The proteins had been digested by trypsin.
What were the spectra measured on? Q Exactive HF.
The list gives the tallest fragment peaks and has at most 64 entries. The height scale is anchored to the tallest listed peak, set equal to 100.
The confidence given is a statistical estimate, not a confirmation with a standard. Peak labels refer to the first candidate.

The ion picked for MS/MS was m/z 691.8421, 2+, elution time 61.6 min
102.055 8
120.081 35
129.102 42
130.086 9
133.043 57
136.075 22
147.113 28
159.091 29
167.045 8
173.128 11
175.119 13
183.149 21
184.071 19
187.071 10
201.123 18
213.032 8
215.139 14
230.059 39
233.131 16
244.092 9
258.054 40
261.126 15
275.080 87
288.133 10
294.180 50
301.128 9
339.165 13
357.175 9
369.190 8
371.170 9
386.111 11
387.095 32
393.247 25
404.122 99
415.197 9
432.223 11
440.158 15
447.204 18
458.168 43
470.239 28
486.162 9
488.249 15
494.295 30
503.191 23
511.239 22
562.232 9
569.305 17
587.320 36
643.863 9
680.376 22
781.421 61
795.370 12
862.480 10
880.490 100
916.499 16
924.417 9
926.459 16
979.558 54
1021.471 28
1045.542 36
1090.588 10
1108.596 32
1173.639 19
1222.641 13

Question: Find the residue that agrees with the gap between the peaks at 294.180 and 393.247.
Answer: Taking the difference yields 99.067, in agreement with valine (V), residue mass 99.068.

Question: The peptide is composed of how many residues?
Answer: It has 11 residues.

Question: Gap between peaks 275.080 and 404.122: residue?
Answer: Between the peaks lies a gap of 129.042, matching glutamate (E), for which the residue mass is 129.043.

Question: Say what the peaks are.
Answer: 102.055 [Imm-E], 120.081 [Imm-F], 129.102 [y1-H2O], 130.086 [y1-NH3], 133.043 [a1], 147.113 [y1], 159.091 [Imm-W], 173.128 [internal-VT-CO], 201.123 [internal-VT], 244.092 [internal-NE], 258.054 [b2-NH3], 275.080 [b2], 288.133 [internal-TW], 294.180 [y2], 386.111 [b3-H2O], 387.095 [b3-NH3], 393.247 [y3], 404.122 [b3], 486.162 [b4-NH3], 488.249 [internal-VTWT], 494.295 [y4], 503.191 [b4], 680.376 [y5], 781.421 [y6], 862.480 [y7-H2O], 880.490 [y7], 979.558 [y8], 1090.588 [y9-H2O], 1108.596 [y9], 1222.641 [y10]

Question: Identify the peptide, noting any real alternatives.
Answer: C(+57.02)NEVVTWTVFK, probability 99%